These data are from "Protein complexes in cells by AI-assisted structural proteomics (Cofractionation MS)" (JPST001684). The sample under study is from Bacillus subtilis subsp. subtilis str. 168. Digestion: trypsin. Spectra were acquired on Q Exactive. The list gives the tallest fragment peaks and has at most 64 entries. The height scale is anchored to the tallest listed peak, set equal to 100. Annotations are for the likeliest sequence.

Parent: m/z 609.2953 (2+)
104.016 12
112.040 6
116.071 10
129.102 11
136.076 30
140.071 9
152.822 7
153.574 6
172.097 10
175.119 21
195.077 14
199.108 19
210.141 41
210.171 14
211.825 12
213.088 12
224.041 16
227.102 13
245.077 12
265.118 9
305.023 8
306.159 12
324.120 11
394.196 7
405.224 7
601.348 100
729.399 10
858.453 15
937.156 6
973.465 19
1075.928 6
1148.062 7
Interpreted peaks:
y1: 175.119
y2: 306.159
y3: 405.224
b2-H2O: 213.088
Possible identities:
1. ETDEQPLVMR	fairly confident
Error: +0.2 ppm; Explained intensity: 10%; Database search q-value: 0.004; Organism: Bacillus subtilis; Observed mass: 1216.576 Da